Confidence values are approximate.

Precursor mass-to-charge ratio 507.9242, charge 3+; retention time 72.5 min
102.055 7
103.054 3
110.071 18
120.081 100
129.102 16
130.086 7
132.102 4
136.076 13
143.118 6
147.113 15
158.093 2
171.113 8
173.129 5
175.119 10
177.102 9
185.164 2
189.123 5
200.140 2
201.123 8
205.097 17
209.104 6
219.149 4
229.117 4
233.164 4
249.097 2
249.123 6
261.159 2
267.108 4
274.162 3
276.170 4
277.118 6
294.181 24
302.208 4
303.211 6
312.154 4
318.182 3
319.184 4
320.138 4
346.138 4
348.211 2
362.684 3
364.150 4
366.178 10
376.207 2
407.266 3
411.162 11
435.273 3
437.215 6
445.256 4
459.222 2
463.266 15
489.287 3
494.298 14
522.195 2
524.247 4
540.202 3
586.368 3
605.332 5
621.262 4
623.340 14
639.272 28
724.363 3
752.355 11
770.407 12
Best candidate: VEHASDIFESIFK 99%
Mods: none | Formula: C70H104N16O22 | Calculated monoisotopic mass: 1520.7511 Da | Precursor error: -0.2 ppm | Matched intensity: 70% | Backbone bonds with an ion: 11 of 12 | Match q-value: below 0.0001 | From protein: Phosphatidylinositol-3-phosphatase SAC1 (Sac1, Q9W0I6) | Residues: 423-435 | Measured neutral mass: 1520.751 Da | Order taken from the database: V1-E2
Fragment ions: 120.081 (Imm-F); 639.272 (b6); 294.181 (y2); 110.071 (Imm-H); 129.102 (y1-H2O); 147.113 (y1); 623.340 (y5); 494.298 (y4); 770.407 (y6); 752.355 (b7); 411.162 (internal HASD); 366.178 (b3); 201.123 (a2); 102.055 (Imm-E); 130.086 (y1-NH3); 277.118 (internal FE); 437.215 (b4); 209.104 (internal HA); 249.123 (internal FE-CO); 605.332 (y5-H2O); 364.150 (internal FES); 621.262 (b6-H2O); 267.108 (internal EH); 346.138 (internal FES-H2O); 233.164 (internal IF-CO); 524.247 (b5); 320.138 (b6^2); 229.117 (b2); 276.170 (y2-H2O); 724.363 (a7); 407.266 (y3); 249.097 (internal EH-H2O); 261.159 (internal IF)

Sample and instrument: Organism(s): Drosophila melanogaster. Digestion of the proteins employed trypsin. Precursors were fragmented using HCD; instrument: Q Exactive.